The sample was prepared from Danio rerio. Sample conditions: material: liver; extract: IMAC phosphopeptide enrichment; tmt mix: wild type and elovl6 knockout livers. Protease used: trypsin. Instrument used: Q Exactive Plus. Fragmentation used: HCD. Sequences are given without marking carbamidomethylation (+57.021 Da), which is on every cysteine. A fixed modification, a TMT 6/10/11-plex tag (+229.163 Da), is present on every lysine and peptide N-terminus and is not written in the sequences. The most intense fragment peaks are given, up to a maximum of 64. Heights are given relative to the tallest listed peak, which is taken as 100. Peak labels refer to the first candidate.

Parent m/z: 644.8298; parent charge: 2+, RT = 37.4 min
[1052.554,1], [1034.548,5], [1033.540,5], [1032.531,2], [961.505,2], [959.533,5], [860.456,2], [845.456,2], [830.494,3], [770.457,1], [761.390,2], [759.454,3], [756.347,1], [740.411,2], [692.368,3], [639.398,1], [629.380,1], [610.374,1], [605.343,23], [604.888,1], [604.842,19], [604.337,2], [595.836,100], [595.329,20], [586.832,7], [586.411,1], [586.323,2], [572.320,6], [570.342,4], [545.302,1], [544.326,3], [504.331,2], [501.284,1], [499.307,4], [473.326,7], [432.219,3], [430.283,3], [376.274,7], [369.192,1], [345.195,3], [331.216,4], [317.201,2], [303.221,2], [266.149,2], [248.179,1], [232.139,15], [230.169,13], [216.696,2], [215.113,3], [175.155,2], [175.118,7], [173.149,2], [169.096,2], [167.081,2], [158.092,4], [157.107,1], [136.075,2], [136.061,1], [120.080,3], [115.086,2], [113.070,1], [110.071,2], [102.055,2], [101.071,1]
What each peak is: imm. E 102.055 | imm. F 120.080 | y1-H2O 157.107 | y1-NH3 158.092 | y1 175.118 | y2-NH3 215.113 | intact tag 230.169 | y2 232.139 | a1 303.221 | b1 331.216 | b2 430.283 | y4 432.219 | b3-H3PO4 499.307 | y5 545.302 | parent-H3PO4++ 595.836 | y6 692.368 | b5-H3PO4 759.454 | y7-H3PO4 761.390 | b6-H3PO4 830.494 | y8-H3PO4 860.456 | b7-H3PO4 959.533
Top hit: TVS(ph)FLAEGR, probability 0.99
Modified residues: phosphorylation on S3; Calculated mass: 1287.6427 Da; Mass error: +1.8 ppm; Share of listed intensity explained: 53%; Bond coverage: 7 of 8; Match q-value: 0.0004; Species: Danio rerio; Neutral mass: 1287.645 Da; Residues the ladder does not order: A6-E7